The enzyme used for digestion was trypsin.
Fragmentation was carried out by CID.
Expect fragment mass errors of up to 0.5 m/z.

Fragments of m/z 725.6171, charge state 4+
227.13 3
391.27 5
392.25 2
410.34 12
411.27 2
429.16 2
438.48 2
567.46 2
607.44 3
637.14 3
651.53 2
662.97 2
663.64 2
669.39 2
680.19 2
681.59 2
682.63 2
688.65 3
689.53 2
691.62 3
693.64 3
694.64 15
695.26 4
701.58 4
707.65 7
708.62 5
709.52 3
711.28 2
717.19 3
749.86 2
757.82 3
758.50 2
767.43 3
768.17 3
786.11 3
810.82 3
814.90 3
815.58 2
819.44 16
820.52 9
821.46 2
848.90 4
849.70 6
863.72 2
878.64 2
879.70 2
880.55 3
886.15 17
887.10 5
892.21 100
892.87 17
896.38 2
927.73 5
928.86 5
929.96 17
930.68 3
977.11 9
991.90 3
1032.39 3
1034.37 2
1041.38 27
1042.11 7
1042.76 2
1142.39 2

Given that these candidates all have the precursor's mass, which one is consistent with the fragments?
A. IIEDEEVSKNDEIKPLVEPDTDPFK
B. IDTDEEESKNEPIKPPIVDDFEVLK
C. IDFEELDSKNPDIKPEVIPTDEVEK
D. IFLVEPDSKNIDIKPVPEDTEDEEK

Answer A: IIEDEEVSKNDEIKPLVEPDTDPFK.

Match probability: 99%
What each peak is: b2 at 227.13, y3 at 391.27, y3 isotope at 392.25, y7 2+ at 410.34, y5 at 607.44, y12 2+ at 693.64, b18 3+ at 694.64, b6-H2O at 711.28, b13 2+ at 757.82, y7 at 819.44, y7 isotope at 820.52, y23-H2O 3+ or y23-NH3 3+ at 886.15, y23 3+ at 892.21, b18 2+ at 1041.38